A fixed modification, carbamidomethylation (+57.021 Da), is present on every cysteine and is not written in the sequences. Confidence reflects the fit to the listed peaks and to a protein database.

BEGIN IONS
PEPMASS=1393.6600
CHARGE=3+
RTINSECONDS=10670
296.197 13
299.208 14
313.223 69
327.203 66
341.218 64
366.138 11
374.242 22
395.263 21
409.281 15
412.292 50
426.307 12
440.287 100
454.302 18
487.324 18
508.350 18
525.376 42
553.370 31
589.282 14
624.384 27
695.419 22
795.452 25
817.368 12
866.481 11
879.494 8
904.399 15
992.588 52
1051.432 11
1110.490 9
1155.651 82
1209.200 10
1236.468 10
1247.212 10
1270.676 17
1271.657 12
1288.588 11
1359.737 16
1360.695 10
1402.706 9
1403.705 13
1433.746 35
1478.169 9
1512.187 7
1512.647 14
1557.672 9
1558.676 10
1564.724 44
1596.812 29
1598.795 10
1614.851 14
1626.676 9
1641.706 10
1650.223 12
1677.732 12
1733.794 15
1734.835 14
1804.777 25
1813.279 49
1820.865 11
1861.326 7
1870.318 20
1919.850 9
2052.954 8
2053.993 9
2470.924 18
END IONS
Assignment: LGGIVLPNDGQCHLEN[Deamidated]NMYTMSHYYDYPSIAHLVQK (confidence 40%); LGGIVLPNDGQCHLENN[Deamidated]MYTMSHYYDYPSIAHLVQK (confidence 30%); LGGIVLPNDGQCHLENNMYTMSHYYDYPSIAHLVQK as its M+1 isotope (confidence 20%)
Source protein: Integrin beta-1 (ITGB1, P05556) | Protein positions: 290-325 | Organism: Homo sapiens | Precursor neutral mass: 4177.958 Da
Fragment matches (top candidate): 313.22 is a4, 327.20 is int GGIV, 341.22 is b4, 374.24 is y3, 412.29 is a5, 440.29 is b5, 487.32 is y4, 525.38 is a6, 553.37 is b6, 624.38 is y5, 695.42 is y6, 879.49 is b9, 992.59 is y9, 1155.65 is y10, 1270.68 is y11, 1288.59 is y21^2, 1433.75 is y12, 1478.17 is y24^2, 1512.65 is b26^2, 1596.81 is y13, 1641.71 is y27-H2O^2, 1677.73 is b29-NH3^2, 1804.78 is y30-H2O^2, 1861.33 is y31-H2O^2, 1870.32 is y31^2, 1919.85 is y32^2, 2052.95 is y17

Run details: In terms of species, the sample is from Homo sapiens. Sample conditions: strain: OVISE; material: cultured cells; genotype: ARID1A mutant with tet-inducible wild-type ARID1A; treatment: vehicle (DMSO); time: 96 h; medium: RPMI 1640 with 10% fetal calf serum. Cleaved with trypsin. Fragmentation was carried out by HCD.